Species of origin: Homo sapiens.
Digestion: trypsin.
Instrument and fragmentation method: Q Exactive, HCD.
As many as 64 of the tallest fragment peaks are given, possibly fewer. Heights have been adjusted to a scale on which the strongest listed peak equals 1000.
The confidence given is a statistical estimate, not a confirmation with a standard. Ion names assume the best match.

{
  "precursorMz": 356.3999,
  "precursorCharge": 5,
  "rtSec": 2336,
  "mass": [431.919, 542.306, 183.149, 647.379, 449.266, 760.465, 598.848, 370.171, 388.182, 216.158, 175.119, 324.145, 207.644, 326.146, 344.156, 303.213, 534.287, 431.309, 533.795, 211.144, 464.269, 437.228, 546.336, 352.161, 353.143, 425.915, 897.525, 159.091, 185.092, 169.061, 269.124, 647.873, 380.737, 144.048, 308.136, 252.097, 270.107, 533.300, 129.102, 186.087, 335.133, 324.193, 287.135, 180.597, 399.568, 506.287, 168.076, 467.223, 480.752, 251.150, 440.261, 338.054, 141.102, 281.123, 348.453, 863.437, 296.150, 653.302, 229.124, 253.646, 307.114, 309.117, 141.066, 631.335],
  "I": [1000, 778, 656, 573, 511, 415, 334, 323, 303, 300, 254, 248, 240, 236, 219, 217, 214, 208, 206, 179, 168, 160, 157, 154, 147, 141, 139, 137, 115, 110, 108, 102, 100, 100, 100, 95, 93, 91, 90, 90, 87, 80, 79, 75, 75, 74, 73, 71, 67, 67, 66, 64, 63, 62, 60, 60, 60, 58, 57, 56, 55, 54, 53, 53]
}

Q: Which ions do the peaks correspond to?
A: 159.09 imm W, 168.08 b2-H2O, 169.06 b2-NH3, 175.12 y1, 183.15 internal-PI-CO, 186.09 b2, 207.64 y3-NH3²⁺, 211.14 internal-PI, 216.16 y3²⁺, 251.15 internal-HL, 269.12 b3-H2O, 270.11 b3-NH3, 287.14 b3, 296.15 internal-WH-CO, 303.21 y2, 324.15 internal-WH, 324.19 y5²⁺, 370.17 b4-H2O, 380.74 y6²⁺, 388.18 b4, 399.57 y9³⁺, 431.31 y3, 431.92 y10³⁺, 437.23 internal-IWH, 440.26 y7-H2O²⁺, 449.27 y7²⁺, 464.27 y11³⁺, 467.22 b5-H2O, 533.30 y8-H2O²⁺, 533.80 y8-NH3²⁺, 542.31 y8²⁺, 546.34 y4, 598.85 y9²⁺, 631.34 internal-PPIWH, 647.38 y5, 760.47 y6, 863.44 b8-H2O, 897.53 y7

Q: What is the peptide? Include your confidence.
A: QGTTPPIWHLTDKKR
Conf.: 99%
Competing matches: none

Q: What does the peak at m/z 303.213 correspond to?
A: You are looking at y2 at m/z 303.213, which corresponds to the last 2 residues (KR), charge 1+.

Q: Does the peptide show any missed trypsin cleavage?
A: The enzyme failed to cut after K13 and K14, giving a count of 2.